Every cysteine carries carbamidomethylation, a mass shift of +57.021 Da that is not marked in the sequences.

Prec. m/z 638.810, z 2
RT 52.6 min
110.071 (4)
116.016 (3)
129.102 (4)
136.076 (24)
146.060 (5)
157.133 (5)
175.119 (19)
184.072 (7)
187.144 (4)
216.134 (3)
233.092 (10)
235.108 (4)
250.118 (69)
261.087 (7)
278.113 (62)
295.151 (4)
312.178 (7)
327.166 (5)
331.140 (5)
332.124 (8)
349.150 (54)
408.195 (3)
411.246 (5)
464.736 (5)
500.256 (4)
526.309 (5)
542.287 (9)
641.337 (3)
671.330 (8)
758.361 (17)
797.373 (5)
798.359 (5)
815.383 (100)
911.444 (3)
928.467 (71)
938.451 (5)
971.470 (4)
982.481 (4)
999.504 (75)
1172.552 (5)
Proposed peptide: NYALGSEMVHR, secure
Chemical formula: C54H85N17O17S
Calculated mass: 1275.6030 Da
Matched intensity: 90%
Backbone bonds with an ion: 9 of 10
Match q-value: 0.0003
Source protein: RPE-retinal G protein-coupled receptor (RGR, P47803)
Termini: one end was not made by the enzyme
Order taken from the database: N1-Y2
Ions assigned:
110.071 (4) = imm. H
116.016 (3) = unknown
129.102 (4) = unknown
136.076 (24) = imm. Y
146.060 (5) = unknown
157.133 (5) = unknown
175.119 (19) = y_1
184.072 (7) = unknown
187.144 (4) = unknown
216.134 (3) = unknown
233.092 (10) = unknown
235.108 (4) = int YA
250.118 (69) = a_2
261.087 (7) = b_2-NH3
278.113 (62) = b_2
295.151 (4) = y_2-NH3
312.178 (7) = y_2
327.166 (5) = y_5-H2O 2+
331.140 (5) = b_3-H2O
332.124 (8) = b_3-NH3
349.150 (54) = b_3
408.195 (3) = y_7 2+
411.246 (5) = y_3
464.736 (5) = y_8 2+
500.256 (4) = y_9 2+
526.309 (5) = unknown
542.287 (9) = y_4
641.337 (3) = unknown
671.330 (8) = y_5
758.361 (17) = y_6
797.373 (5) = y_7-H2O
798.359 (5) = y_7-NH3
815.383 (100) = y_7
911.444 (3) = y_8-NH3
928.467 (71) = y_8
938.451 (5) = unknown
971.470 (4) = unknown
982.481 (4) = y_9-NH3
999.504 (75) = y_9
1172.552 (5) = unknown

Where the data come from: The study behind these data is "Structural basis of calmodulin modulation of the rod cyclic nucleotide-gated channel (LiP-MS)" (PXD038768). The sample analysed here came from Bos taurus. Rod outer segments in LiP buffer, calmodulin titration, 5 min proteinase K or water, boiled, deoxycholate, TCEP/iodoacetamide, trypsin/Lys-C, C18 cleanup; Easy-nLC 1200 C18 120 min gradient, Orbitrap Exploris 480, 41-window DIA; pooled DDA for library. Recorded for this sample: material: rod outer segment membranes. Proteolytic enzyme: trypsin. Tandem mass spectra were obtained on Orbitrap Exploris 480 by means of HCD fragmentation.